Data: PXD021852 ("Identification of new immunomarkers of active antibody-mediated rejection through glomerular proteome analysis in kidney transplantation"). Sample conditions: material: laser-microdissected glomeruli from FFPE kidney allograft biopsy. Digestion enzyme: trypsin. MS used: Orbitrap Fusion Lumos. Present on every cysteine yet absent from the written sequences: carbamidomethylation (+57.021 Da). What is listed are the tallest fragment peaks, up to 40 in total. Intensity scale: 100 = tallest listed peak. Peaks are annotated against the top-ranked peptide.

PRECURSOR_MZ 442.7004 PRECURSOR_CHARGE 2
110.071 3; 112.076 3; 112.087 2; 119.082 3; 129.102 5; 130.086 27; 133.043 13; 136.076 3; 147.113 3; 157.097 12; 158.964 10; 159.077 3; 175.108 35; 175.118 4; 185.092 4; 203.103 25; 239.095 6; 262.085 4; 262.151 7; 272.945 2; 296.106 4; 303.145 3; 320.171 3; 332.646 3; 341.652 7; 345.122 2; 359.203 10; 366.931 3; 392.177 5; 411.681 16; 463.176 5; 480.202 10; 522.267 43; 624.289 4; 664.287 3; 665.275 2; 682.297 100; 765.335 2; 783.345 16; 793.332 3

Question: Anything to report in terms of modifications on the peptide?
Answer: Negative.

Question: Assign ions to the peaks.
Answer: 359.203 -> y3, 522.267 -> y4, 783.345 -> y6, 392.177 -> y6^2+, 203.103 -> b2, 682.297 -> b5, 341.652 -> b5^2+, 765.335 -> y6-H2O, 185.092 -> b2-H2O, 345.122 -> b3-H2O, 664.287 -> b5-H2O, 665.275 -> b5-NH3, 332.646 -> b5-H2O^2+, 175.108 -> a2, 262.085 -> int TC, 320.171 -> int YR, 480.202 -> int CYR, 112.087 -> imm(R-NH3), 133.043 -> imm(C(cam)), 136.076 -> imm(Y)

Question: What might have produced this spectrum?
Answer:
* TTCYRPS, probability 0.99

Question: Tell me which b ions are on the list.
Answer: b2 and b5.

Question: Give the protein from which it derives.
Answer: Keratin-associated protein 4-2 (KRTAP4-2, Q9BYR5), residues 113 to 119 (other genes whose proteins hold it: 3).

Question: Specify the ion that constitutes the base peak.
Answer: m/z 682.297: b5, the first 5 residues (TTCYR), charge 1+.

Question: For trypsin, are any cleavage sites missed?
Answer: None present.